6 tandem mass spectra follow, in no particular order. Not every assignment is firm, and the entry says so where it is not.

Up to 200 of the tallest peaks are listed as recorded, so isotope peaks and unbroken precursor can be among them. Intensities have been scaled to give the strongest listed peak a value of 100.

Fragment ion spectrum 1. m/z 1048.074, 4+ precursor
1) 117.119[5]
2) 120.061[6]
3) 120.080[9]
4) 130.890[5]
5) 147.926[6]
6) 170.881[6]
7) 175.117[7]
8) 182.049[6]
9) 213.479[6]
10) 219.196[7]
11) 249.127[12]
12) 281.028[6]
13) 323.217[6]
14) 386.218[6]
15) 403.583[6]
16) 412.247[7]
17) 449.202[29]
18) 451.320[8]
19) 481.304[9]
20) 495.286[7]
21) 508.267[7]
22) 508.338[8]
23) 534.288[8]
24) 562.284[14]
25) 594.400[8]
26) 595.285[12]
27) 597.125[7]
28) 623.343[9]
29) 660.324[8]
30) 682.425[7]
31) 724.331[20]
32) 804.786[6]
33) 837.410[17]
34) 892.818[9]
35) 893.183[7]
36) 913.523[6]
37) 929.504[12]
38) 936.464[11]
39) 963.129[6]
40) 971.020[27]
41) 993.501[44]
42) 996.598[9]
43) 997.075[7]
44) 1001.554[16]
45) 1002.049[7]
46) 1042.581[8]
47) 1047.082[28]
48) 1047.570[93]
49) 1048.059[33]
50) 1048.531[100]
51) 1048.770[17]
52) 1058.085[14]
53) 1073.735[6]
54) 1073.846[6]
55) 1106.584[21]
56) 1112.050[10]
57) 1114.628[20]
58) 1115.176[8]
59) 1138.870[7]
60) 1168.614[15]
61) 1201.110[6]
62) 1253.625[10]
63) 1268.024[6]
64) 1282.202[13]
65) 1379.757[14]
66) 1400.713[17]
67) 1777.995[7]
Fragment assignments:
y9 993.501
b4 449.202
b15²⁺ 971.020
y10 1106.584
y6 724.331
y7 837.410
y12 1400.713
b20²⁺ 1168.614
b5 562.284
b22²⁺ 1282.202
b2 249.127
y9-CH4SO 929.504
y5 595.285
y8 936.464
y6-CH4SO 660.324
a5 534.288
y10-CH4SO 1042.581
y1 175.117
tag reporter 117.119
Putative peptide: TFAEIPNGFAAFK[iTRAQ8plex]EIPAGGLVQLLFFIGVLESSVM[Oxidation]R, probable, 90%
Modifications: an iTRAQ 8-plex tag on K13 and oxidation on M35 | Chemical formula: C190[13C]7H306N45[15N]O52S | Neutral mass: 4188.267 Da

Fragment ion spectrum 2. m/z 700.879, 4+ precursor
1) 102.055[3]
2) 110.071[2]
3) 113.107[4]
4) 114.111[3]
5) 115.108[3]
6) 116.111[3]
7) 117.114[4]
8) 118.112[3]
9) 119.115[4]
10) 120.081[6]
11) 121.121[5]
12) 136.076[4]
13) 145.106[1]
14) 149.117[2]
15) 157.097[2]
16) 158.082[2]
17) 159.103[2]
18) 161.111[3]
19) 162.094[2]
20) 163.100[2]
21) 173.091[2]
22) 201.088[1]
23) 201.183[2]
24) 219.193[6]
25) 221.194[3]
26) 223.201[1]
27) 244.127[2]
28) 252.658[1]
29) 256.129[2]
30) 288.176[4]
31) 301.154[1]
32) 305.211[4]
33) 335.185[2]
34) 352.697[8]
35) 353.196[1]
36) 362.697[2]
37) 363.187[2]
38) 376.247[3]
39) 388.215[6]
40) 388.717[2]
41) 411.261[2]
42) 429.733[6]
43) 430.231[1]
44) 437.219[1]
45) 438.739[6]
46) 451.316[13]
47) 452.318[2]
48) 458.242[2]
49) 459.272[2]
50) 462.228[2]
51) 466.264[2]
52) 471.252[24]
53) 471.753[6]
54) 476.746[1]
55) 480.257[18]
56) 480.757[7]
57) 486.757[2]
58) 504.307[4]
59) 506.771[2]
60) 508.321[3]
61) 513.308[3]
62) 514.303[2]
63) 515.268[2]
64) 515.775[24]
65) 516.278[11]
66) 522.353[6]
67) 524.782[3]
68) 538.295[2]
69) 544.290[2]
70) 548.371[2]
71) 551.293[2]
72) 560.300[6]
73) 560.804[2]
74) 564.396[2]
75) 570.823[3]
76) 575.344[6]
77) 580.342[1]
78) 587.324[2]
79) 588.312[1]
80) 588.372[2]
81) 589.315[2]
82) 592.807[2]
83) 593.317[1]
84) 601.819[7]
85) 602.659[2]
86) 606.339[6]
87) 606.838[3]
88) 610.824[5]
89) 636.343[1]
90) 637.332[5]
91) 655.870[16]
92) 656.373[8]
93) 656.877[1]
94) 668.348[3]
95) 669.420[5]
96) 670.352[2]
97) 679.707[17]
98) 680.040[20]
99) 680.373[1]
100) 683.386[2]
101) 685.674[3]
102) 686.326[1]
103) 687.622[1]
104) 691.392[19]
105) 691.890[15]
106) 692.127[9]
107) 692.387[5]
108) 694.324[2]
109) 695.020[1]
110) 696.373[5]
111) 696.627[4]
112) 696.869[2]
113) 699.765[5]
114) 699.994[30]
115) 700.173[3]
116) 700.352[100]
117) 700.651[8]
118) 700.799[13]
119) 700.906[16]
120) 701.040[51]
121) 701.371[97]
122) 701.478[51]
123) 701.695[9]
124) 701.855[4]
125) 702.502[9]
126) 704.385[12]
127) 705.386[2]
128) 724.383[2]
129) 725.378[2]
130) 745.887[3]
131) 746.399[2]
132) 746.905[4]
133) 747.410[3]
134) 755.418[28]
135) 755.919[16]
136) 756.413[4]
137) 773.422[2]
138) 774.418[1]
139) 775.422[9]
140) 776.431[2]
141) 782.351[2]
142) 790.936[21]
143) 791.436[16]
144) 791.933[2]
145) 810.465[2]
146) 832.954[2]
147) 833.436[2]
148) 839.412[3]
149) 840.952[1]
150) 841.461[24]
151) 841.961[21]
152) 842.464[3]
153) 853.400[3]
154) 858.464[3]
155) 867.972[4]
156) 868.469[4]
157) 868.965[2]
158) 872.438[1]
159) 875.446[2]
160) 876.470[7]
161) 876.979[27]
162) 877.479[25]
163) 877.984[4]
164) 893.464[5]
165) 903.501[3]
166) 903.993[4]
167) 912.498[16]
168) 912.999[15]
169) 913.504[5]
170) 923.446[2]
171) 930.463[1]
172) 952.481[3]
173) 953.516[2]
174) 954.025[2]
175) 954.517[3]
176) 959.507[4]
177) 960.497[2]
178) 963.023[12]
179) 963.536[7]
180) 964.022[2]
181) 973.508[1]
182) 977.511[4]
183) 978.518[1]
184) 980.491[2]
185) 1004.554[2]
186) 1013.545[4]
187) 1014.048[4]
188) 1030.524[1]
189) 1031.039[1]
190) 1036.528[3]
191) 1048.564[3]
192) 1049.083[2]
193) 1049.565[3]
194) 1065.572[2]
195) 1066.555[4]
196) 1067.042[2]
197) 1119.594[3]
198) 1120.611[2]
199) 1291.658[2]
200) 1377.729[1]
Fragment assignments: none made
Putative peptide: unknown
Neutral mass: 2799.487 Da

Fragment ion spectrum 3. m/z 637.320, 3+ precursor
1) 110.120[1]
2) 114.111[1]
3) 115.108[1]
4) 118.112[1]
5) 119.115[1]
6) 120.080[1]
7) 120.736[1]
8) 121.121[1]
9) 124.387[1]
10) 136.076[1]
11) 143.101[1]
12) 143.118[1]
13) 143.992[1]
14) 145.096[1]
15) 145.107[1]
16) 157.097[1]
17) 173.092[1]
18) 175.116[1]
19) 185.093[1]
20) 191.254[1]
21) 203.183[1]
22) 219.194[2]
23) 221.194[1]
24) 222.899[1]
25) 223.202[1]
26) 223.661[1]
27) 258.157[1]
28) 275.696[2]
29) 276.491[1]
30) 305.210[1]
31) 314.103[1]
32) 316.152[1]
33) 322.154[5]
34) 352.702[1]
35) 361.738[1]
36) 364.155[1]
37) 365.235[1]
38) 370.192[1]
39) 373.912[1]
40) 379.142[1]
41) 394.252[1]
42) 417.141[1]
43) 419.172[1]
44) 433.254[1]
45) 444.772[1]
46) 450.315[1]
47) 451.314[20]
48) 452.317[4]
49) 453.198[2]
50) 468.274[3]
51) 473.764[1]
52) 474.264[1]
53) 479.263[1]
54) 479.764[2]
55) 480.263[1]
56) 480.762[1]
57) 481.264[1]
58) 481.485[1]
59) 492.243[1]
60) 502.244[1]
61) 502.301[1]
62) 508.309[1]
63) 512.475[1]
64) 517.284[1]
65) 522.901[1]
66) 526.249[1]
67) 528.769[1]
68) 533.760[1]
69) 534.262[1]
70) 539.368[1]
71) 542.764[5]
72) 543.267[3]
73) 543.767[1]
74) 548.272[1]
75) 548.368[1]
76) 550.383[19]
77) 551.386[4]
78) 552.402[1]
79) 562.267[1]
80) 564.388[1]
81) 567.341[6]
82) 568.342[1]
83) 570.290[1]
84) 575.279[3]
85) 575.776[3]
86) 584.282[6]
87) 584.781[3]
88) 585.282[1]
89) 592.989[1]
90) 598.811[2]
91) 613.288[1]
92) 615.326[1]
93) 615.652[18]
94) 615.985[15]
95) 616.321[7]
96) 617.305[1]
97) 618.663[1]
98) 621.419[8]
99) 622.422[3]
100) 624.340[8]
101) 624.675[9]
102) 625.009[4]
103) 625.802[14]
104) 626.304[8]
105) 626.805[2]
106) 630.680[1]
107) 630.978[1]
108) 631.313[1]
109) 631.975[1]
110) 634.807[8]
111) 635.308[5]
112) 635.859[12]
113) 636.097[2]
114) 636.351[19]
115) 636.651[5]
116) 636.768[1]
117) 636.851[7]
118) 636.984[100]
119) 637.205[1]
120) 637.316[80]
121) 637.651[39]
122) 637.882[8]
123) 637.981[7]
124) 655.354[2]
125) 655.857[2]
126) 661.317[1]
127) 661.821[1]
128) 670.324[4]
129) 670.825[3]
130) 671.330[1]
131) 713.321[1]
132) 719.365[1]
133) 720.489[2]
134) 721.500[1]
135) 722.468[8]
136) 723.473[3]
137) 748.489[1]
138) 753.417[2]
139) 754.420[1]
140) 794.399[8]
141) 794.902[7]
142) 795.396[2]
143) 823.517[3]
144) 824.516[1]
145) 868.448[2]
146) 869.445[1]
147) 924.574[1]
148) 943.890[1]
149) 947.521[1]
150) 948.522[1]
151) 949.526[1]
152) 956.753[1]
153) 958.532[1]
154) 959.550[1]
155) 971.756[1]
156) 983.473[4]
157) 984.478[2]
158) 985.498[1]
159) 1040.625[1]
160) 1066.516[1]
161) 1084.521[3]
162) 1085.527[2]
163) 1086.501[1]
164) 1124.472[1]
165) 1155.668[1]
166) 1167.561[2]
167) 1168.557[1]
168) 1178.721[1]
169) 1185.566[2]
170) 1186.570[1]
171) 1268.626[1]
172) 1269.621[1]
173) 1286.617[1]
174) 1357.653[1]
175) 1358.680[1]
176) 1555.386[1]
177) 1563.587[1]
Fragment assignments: none made
Putative peptide: no reliable match
Neutral mass: 1908.938 Da

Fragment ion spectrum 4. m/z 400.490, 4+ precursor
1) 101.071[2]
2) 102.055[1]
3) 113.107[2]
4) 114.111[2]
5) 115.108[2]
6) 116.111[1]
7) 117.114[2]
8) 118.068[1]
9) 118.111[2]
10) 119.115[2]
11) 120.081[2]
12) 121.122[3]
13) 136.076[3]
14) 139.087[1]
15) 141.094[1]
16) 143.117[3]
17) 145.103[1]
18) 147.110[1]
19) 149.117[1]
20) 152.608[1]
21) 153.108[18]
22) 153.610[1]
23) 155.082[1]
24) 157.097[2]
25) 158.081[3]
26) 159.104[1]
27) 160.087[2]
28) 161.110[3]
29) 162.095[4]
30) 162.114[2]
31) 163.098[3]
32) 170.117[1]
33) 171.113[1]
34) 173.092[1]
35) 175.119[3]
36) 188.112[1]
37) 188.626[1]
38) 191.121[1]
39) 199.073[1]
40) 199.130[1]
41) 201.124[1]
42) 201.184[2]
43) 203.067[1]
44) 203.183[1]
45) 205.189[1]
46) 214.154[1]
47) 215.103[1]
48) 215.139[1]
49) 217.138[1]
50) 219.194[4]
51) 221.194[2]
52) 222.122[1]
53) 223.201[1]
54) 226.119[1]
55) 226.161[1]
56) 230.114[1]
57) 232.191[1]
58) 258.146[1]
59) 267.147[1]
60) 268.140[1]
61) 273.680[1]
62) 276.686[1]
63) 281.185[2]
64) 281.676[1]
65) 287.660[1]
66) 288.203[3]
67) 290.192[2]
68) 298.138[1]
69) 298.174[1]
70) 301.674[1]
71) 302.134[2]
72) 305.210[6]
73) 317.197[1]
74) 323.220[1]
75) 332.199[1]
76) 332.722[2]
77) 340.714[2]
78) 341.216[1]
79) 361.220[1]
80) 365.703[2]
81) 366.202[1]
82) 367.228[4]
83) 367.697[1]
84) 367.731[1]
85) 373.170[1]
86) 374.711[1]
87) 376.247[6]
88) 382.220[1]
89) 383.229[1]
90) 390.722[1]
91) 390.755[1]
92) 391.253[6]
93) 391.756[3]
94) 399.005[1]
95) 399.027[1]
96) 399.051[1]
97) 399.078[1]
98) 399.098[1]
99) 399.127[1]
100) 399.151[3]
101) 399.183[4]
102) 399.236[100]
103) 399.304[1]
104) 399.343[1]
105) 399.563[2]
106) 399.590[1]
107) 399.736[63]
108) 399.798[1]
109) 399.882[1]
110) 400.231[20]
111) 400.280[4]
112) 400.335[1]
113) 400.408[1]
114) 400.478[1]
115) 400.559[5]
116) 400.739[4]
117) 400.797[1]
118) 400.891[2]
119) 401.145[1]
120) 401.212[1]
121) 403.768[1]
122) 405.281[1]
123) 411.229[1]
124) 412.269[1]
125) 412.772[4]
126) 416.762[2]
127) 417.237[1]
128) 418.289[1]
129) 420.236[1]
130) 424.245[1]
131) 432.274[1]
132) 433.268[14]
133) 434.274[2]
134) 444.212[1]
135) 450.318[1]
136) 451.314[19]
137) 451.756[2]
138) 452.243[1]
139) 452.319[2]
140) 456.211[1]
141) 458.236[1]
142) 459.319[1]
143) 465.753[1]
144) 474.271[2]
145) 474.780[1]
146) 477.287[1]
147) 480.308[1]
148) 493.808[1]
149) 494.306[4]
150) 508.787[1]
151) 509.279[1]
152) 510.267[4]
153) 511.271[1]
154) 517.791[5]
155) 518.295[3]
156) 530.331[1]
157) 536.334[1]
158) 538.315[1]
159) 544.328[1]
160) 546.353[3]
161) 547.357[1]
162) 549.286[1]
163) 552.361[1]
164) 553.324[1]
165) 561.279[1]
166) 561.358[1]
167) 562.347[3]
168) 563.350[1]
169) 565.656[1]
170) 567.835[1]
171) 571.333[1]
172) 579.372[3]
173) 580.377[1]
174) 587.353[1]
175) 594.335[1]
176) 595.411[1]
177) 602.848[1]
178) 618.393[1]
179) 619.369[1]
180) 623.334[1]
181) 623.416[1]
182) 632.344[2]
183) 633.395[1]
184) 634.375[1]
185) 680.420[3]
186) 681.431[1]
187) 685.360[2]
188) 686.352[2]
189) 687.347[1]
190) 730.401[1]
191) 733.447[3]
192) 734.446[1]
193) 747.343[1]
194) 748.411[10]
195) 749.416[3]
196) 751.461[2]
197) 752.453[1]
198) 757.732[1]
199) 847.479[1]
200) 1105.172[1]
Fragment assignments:
y1 451.314
b2 433.268
b5 748.411
b1 376.247
whole tag 305.210
y7-H2O²⁺ 517.791
y4-H2O²⁺ 367.228
y2-NH3 562.347
y2 579.372
b3 546.353
y3 680.420
b5 iso1 749.416
tag reporter 121.122
y7-H2O²⁺ iso1 518.295
y4-H2O 733.447
y1 iso1 452.319
y6-H2O²⁺ 474.271
tag reporter 117.114
y4 751.461
internal SDV 302.134
y5-H2O²⁺ 416.762
tag reporter 113.107
tag reporter 118.111
y2²⁺ 290.192
tag reporter 114.111
y3²⁺ 340.714
tag reporter 115.108
b2 iso1 434.274
tag reporter 119.115
imm Q 101.071
tag reporter 116.111
internal GLSD 373.170
b6 847.479
y9-H2O²⁺ 602.848
y3-NH3²⁺ 332.199
y4-H2O²⁺ iso1 367.731
y3²⁺ iso1 341.216
y4-H2O iso1 734.446
b3 iso1 547.357
y2-NH3 iso1 563.350
y2-NH3²⁺ 281.676
y2 iso1 580.377
y1²⁺ 226.161
b5-H2O 730.401
Putative peptide: [iTRAQ8plex]-AGLSDVATQK[iTRAQ8plex] via the M+1 peak, secure, 99%
Modifications: an iTRAQ 8-plex tag on the N-terminus and an iTRAQ 8-plex tag on K10 | Chemical formula: C55[13C]14H120N18[15N]2O22 | Neutral mass: 1597.931 Da (M+1 peak)

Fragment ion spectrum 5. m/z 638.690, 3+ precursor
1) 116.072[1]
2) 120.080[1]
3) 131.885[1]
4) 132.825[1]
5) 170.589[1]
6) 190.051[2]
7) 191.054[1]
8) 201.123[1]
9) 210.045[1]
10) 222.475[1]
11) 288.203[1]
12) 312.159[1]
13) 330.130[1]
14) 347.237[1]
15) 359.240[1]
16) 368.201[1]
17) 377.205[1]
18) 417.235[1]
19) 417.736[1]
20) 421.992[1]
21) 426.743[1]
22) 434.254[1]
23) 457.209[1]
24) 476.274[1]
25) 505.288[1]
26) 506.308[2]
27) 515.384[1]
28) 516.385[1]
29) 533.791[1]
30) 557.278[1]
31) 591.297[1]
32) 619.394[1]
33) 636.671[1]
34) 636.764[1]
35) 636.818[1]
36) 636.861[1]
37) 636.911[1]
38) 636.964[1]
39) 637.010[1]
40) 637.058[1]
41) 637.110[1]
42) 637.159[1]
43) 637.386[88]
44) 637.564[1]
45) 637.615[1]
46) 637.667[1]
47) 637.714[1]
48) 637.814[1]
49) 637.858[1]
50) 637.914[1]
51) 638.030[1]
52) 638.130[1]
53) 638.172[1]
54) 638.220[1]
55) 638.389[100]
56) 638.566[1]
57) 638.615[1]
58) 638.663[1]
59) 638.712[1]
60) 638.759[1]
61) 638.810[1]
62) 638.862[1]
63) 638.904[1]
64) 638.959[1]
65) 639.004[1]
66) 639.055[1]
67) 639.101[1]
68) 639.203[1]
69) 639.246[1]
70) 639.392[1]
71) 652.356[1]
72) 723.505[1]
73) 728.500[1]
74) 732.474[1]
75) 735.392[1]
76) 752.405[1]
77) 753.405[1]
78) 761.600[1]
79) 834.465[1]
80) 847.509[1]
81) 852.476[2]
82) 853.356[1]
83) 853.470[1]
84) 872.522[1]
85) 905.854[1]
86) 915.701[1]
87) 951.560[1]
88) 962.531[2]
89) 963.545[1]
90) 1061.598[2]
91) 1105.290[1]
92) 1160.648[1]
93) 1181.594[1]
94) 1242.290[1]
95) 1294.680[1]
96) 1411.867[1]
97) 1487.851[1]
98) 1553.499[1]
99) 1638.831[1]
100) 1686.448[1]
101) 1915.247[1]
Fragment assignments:
y8 962.531
b5 852.476
y9 1061.598
y4 506.308
b4 753.405
y5 619.394
b8 1181.594
b4-H2O 735.392
y7 847.509
b3 652.356
y3 359.240
y6 732.474
b2 505.288
b9 1294.680
b6 951.560
y2 288.203
internal VDD 330.130
b5-H2O 834.465
y10 1160.648
internal TV 201.123
b1 434.254
Putative peptide: [iTRAQ8plex]-EAFTVVDDLLFALR via the M+1 peak, secure, 99%
Modifications: an iTRAQ 8-plex tag on the N-terminus | Chemical formula: C82[13C]7H141N20[15N]O25 | Neutral mass: 1913.048 Da (M+1 peak)

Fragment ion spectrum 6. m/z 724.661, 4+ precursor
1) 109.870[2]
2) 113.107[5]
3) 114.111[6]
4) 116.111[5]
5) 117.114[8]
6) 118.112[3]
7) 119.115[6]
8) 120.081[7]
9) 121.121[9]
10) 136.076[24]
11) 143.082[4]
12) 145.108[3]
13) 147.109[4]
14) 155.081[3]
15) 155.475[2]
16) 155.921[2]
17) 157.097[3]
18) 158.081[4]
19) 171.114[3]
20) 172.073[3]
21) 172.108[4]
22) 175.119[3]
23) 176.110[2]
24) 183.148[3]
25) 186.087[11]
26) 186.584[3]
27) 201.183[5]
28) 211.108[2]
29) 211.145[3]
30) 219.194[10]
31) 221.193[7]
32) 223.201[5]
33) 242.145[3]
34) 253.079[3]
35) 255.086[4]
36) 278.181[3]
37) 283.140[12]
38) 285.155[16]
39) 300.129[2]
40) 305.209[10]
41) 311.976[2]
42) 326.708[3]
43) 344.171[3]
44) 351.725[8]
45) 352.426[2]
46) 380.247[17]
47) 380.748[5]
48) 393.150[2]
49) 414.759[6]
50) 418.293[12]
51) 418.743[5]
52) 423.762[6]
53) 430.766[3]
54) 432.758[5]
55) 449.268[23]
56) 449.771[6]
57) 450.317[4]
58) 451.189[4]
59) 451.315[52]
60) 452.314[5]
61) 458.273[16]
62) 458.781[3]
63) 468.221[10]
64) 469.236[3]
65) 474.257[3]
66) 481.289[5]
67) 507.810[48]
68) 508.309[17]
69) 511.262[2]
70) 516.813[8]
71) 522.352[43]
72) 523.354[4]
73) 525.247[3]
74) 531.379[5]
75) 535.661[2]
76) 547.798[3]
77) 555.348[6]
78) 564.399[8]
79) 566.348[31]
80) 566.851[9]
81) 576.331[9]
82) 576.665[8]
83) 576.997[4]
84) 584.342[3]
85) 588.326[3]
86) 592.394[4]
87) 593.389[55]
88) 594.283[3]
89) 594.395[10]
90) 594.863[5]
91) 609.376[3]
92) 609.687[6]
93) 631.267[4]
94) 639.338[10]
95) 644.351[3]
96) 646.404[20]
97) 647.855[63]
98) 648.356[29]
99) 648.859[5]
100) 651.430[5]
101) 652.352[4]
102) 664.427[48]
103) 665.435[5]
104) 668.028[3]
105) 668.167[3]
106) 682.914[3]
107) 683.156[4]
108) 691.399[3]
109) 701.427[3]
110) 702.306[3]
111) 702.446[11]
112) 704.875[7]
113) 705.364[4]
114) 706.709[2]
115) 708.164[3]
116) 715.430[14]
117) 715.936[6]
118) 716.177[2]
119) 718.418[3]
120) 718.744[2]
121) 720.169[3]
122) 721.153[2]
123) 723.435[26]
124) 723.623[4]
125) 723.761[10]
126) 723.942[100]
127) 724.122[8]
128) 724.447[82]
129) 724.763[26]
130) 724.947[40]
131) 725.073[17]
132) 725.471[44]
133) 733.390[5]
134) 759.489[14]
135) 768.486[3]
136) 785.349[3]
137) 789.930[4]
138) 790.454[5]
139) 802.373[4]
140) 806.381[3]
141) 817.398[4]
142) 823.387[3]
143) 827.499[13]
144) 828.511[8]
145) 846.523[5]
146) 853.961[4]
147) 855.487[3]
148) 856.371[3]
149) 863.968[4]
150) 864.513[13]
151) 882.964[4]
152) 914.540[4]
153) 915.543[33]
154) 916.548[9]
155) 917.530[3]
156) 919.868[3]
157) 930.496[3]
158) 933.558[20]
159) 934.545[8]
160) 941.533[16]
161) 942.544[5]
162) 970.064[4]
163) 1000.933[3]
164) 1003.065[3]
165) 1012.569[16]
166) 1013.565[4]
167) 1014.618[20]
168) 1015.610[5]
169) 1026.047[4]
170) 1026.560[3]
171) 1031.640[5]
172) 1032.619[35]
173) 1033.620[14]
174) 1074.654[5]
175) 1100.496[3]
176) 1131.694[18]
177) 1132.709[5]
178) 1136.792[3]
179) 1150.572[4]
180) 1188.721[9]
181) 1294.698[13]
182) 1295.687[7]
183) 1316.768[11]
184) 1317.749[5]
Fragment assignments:
y10²⁺ 647.855
y3 593.389
y1 451.315
y4 664.427
y2 522.352
b7 1032.619
b6-H2O 915.543
y10²⁺ iso1 648.356
imm Y 136.076
b7-H2O 1014.618
b6 933.558
b3 646.404
b8 1131.694
y7 1012.569
y6 941.533
internal VGQ 285.155
b4 759.489
b7 iso1 1033.620
y5 827.499
y10 1294.698
b1 418.293
internal PGQ 283.140
internal GQ 186.087
b10 1316.768
y10-NH3²⁺ 639.338
whole tag 305.209
internal PGQAN 468.221
y3 iso1 594.395
b9 1188.721
b6-H2O iso1 916.548
tag reporter 121.121
tag reporter 117.114
y11²⁺ 704.875
tag reporter 119.115
tag reporter 114.111
b5 846.523
y10²⁺ iso2 648.859
b2 531.379
tag reporter 116.111
tag reporter 113.107
y1 iso1 452.314
y12²⁺ 733.390
y6 iso1 942.544
y4 iso1 665.435
y2 iso1 523.354
y13²⁺ 789.930
y7 iso1 1013.565
y14²⁺ 853.961
internal AA 143.082
tag reporter 118.112
internal VG 157.097
internal PG 155.081
internal IG 171.114
internal GN 172.073
Putative peptide: [iTRAQ8plex]-IIN[Deamidated]ISSVVGQIGNPGQANYAAAK[iTRAQ8plex] via the M+1 peak, probable, 90%
Modifications: an iTRAQ 8-plex tag on the N-terminus, deamidation on N3 and an iTRAQ 8-plex tag on K23 | Chemical formula: C114[13C]14H212N34[15N]2O39 | Neutral mass: 2894.615 Da (M+1 peak)

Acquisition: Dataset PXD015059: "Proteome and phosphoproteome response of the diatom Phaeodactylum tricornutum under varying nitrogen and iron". Sample: Phaeodactylum tricornutum. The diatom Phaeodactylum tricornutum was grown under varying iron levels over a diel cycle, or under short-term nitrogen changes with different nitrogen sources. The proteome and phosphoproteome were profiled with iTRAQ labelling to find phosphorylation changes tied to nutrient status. Cleavage enzyme: trypsin. Note that the instrument was LTQ Orbitrap Velos.